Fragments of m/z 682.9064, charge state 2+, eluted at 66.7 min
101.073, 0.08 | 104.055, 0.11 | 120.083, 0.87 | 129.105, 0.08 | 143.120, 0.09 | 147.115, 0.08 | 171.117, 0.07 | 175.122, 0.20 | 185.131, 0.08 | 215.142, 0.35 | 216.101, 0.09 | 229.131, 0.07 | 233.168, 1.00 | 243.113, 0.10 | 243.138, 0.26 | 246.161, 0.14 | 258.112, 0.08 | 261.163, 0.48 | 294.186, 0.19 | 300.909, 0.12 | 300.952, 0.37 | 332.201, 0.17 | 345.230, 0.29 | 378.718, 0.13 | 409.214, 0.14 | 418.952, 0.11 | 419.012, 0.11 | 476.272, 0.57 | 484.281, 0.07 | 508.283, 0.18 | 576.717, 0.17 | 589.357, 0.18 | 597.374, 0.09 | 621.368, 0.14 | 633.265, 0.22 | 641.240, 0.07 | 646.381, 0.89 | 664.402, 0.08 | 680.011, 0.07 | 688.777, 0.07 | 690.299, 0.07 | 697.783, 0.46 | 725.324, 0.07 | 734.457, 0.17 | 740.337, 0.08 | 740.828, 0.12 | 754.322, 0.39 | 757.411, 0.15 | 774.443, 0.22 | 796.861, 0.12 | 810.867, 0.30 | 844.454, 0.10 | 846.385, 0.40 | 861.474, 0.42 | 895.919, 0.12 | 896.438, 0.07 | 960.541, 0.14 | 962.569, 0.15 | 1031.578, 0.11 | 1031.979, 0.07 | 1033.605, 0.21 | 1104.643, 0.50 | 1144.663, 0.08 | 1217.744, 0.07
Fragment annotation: 233.168 a2 | 120.083 immonium F | 1104.643 y10 | 261.163 b2 | 1033.605 y9 | 294.186 y2 | 508.283 y4 | 332.201 b3 | 734.457 y6 | 962.569 y8 | 621.368 y5 | 409.214 y3 | 147.115 y1 | 258.112 int(AAD) | 129.105 y1-H2O
Interpretation: FLAADILLVDFK (high, 99%)
Calculated monoisotopic mass: 1363.7751 Da
Backbone bonds with an ion: 9 of 11
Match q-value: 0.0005
Protein match: Phosphoribosylaminoimidazole-succinocarboxamide synthase (purC, A0A1D2K8F7)
Location: 166-177
Protein's organism: Brochothrix thermosphacta
Neutral mass: 1363.798 Da

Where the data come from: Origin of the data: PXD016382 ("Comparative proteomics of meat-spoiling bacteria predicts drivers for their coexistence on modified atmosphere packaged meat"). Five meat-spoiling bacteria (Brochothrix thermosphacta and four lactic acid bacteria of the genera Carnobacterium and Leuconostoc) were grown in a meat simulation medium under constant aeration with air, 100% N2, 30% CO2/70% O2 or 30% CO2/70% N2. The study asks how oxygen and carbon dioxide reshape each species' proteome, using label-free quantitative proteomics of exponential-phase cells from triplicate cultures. The proteins underwent trypsin digestion. Tandem mass spectra were obtained on Q Exactive HF-X by means of HCD fragmentation.